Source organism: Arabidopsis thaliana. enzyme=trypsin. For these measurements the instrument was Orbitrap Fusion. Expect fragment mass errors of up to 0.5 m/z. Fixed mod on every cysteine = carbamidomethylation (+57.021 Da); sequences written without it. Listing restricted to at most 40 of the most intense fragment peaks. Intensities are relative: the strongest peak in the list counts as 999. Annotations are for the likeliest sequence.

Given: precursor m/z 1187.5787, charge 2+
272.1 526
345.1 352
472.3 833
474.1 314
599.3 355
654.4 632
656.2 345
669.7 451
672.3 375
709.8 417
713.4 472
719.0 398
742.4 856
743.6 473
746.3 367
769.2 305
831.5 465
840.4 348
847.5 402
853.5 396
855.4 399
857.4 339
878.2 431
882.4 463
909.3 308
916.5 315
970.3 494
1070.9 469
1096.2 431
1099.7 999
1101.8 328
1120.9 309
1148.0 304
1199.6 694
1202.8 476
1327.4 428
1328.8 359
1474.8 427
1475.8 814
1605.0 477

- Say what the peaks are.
  742.4 = y6, 857.4 = y7, 970.3 = y8, 1099.7 = y9, 1474.8 = y12, 272.1 = b3, 472.3 = b5, 672.3 = b7, 654.4 = b7-H2O, 882.4 = b9-H2O, 743.6 = y6 13C

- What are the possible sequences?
  SLAAEEAVEFEVEIDNNNRPK (confidence 99%)

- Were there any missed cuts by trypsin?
  Missed cleavages: none.

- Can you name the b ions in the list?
  b3, b5 and b7.

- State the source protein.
  Cold shock protein 2 (CSP2, Q41188), residues 50 to 70; the same sequence is also encoded elsewhere (other genes: 1).